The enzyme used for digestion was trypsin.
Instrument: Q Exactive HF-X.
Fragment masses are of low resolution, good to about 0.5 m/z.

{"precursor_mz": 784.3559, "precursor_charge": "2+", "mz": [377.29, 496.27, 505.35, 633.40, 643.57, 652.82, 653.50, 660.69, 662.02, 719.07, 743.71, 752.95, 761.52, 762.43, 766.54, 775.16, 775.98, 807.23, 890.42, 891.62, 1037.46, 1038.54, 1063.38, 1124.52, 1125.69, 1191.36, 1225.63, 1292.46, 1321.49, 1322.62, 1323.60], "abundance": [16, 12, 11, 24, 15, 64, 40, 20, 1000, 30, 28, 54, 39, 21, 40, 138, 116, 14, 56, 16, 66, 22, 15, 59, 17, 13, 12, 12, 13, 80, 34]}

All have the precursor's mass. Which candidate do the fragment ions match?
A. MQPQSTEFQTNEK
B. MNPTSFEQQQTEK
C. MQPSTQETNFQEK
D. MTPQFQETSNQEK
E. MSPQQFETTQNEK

Result: B, MNPTSFEQQQTEK. Matched b and y ions by option: 3 for A, 15 for B, 4 for C, 2 for D and 3 for E.

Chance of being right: 99%
Peak identities: 377.29 is y3 | 505.35 is y4 | 633.40 is y5 | 652.82 is y11-H2O^2+ | 662.02 is y11^2+ | 719.07 is y12^2+ | 761.52 is y6 | 762.43 is y6 isotope | 775.16 is precursor-H2O^2+ | 890.42 is y7 | 1037.46 is y8 | 1038.54 is y8 isotope | 1063.38 is b9 | 1124.52 is y9 | 1125.69 is y9 isotope | 1292.46 is b11 | 1322.62 is y11 | 1323.60 is y11 isotope